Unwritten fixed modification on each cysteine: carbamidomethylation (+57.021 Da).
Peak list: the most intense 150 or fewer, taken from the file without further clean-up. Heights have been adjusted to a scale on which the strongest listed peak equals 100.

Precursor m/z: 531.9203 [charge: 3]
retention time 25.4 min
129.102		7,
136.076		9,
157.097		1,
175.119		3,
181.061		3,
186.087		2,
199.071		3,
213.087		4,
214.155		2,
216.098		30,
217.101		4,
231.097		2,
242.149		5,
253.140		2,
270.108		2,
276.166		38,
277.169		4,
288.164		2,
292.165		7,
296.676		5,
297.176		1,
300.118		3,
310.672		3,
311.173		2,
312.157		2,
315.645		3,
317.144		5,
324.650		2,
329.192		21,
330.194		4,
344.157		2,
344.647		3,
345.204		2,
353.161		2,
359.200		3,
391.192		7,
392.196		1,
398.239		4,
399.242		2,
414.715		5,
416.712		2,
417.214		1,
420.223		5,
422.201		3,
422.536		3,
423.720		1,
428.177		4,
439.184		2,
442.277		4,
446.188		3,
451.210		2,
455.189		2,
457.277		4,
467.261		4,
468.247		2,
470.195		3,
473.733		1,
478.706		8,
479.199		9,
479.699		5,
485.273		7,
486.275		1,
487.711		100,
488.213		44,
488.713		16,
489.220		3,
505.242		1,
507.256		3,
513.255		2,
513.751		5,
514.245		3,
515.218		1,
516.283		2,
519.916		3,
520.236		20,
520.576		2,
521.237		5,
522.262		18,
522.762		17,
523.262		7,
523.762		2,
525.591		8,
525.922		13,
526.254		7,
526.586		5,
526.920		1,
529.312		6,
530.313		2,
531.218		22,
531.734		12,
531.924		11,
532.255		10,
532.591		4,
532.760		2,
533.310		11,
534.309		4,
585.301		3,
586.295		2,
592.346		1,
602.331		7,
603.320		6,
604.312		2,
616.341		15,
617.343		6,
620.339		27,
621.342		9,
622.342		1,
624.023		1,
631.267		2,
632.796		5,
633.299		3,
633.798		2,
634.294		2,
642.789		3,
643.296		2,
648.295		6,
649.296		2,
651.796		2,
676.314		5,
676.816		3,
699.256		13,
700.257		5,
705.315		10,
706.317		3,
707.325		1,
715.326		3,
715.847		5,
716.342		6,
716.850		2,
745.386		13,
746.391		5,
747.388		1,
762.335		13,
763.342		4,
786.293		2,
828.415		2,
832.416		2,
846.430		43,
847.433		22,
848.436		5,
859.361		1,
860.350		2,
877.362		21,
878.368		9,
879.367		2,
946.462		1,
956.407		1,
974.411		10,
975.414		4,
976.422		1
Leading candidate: YKQLSPN(deam)GGQEDTR
Confidence: 99%
PTMs: deamidation on N7; Calculated monoisotopic mass: 1592.7431 Da; Mass error: -2.5 ppm; Share of listed intensity explained: 55%; Protein match: C-Jun-amino-terminal kinase-interacting protein 3 (MAPK8IP3, Q9UPT6); Position in protein: 672-685; Taxon: Homo sapiens; Residues whose order the peaks leave open: L4-S5
Marked peaks: Y immonium 136.08 | y1 175.12 | internal GQ 186.09 | internal PN(deam) 213.09 | internal QL-CO 214.16 | internal QL 242.15 | internal PN(deam)G 270.11 | y2 276.17 | y2 isotope 277.17 | b2 292.17 | internal SPN(deam) 300.12 | b5++ 310.67 | b5++ isotope 311.17 | y5-H2O++ 315.65 | y5++ 324.65 | y6-H2O++ 344.16 | y6-NH3++ 344.65 | y6++ 353.16 | b6++ 359.20 | y3 391.19 | y3 isotope 392.20 | b7++ 416.71 | b7++ isotope 417.21 | b3 420.22 | y8++ 439.18 | internal PN(deam)GGQ 455.19 | internal KQLS 457.28 | b9++ 473.73 | y9-H2O++ 478.71 | y9-NH3++ 479.20 | y9-NH3++ isotope 479.70 | y9++ 487.71 | y9++ isotope 488.21 | y9++ 2nd isotope 488.71 | b4-NH3 516.28 | y4 520.24 | y4 isotope 521.24 | prec-H2O+++ 525.92 | prec-H2O+++ isotope 526.25 | prec-H2O+++ 2nd isotope 526.59 | prec-H2O+++ 3rd isotope 526.92 | prec+++ 531.92 | prec+++ isotope 532.26 | prec+++ 2nd isotope 532.59 | a5 592.35 | b5-H2O 602.33 | b5 620.34 | b5 isotope 621.34 | b5 2nd isotope 622.34 | y5-NH3 631.27 | y12-H2O++ 642.79 | y12-H2O++ isotope 643.30 | y5 648.30 | y5 isotope 649.30 | y12++ 651.80 | y6 705.32 | y6 isotope 706.32 | y6 2nd isotope 707.33 | y13++ 715.85 | y13++ isotope 716.34 | y13++ 2nd isotope 716.85 | y7 762.34 | y7 isotope 763.34 | b7 832.42 | y8 877.36 | y8 isotope 878.37 | y8 2nd isotope 879.37 | b9 946.46 | y9-H2O 956.41 | y9 974.41 | y9 isotope 975.41 | y9 2nd isotope 976.42
Likely co-fragmented peptide: SQTESSLPGR (2+, m/z 531.26): b2 216.10 | b3 317.14 | y3 329.19 | y4 442.28 | b4 446.19 | y5 529.31 | y6 616.34 | y7 745.39 | y8 846.43

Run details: The material is from Homo sapiens. The protease used was trypsin. Fragmentation technique: HCD.